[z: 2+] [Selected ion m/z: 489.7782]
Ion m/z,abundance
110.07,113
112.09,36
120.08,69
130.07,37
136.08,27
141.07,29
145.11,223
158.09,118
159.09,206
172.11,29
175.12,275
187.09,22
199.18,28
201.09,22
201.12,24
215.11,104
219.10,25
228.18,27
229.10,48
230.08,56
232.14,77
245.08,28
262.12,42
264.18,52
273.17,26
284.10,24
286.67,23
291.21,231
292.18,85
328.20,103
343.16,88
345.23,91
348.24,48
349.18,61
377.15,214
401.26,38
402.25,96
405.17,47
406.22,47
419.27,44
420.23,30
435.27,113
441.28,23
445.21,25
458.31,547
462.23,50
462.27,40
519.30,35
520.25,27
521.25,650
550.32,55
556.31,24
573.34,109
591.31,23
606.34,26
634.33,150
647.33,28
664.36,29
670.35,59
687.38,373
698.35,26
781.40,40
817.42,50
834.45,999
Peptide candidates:
- (itraq4)-FNDILGR 99%
Modified residues: an iTRAQ 4-plex tag on the N-terminus
Bond coverage: 6 of 6
Organism: Mus musculus
Precursor neutral mass: 977.542 Da
Order not fixed by the main ion series: none
Assigned peaks:
112.09 immonium R-NH3
120.08 immonium F
145.11 whole tag
158.09 y(1)-NH3
175.12 y(1)
215.11 y(2)-NH3
230.08 int(ND)
232.14 y(2)
264.18 a(1)
292.18 b(1)
328.20 y(3)-NH3
343.16 int(NDI)
345.23 y(3)
406.22 b(2)
441.28 y(4)-NH3
458.31 y(4)
521.25 b(3)
556.31 y(5)-NH3
573.34 y(5)
606.34 a(4)
634.33 b(4)
670.35 y(6)-NH3
687.38 y(6)

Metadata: In terms of species, the sample is from Mus musculus. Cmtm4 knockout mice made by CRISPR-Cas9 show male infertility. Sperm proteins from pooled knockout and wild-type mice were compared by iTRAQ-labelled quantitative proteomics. Experimental condition: material: sperm; itraq mix: Cmtm4 knockout and wild type. Protease: trypsin. Mass spectrometer used: Q Exactive.